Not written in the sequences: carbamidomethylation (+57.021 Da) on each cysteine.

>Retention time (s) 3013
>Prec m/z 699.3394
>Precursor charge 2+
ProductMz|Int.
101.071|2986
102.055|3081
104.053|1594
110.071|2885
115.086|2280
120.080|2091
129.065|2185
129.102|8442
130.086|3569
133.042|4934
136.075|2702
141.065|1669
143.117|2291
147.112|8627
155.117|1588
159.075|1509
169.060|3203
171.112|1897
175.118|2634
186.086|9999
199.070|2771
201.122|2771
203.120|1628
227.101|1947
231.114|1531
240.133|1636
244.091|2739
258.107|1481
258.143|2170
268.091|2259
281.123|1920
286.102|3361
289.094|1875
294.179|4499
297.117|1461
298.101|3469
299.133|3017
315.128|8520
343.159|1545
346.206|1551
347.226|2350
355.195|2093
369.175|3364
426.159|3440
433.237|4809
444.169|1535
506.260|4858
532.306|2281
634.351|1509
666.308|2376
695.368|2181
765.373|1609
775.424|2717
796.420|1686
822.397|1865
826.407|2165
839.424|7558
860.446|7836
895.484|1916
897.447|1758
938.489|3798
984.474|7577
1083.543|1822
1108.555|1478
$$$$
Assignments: 101.071 is imm(Q) | 102.055 is imm(E) | 104.053 is imm(M) | 129.102 is y1-H2O | 130.086 is y1-NH3 | 136.075 is imm(Y) | 147.112 is y1 | 169.060 is b2-NH3 | 186.086 is b2 | 258.143 is y2-NH3 | 297.117 is b3-H2O | 298.101 is b3-NH3 | 315.128 is b3 | 343.159 is int(NEV) | 346.206 is y3 | 433.237 is y4 | 532.306 is y5 | 695.368 is y6 | 826.407 is y7 | 897.447 is y8 | 984.474 is y9 | 1083.543 is y10
Possible sequences:
* ANEVSAMYVSAQK [0.99]
Modified residues: none
Share of listed intensity explained: 43%
Cleavages seen: 10 of 12
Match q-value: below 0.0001
Protein match: Uveal autoantigen with coiled-coil domains and ankyrin repeats (UACA, A0A671TN14)
Residues: 936-948
Organism: Sparus aurata

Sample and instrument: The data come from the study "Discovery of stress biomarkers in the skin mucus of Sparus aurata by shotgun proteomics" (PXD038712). The specimen is from Sparus aurata. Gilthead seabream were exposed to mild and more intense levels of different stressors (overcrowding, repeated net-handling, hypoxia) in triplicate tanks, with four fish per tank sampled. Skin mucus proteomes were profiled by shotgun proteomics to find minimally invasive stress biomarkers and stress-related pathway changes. The sample: material: skin mucus; treatment: hypoxia. Proteolysis was carried out with trypsin. The mass spectrometer was Q Exactive.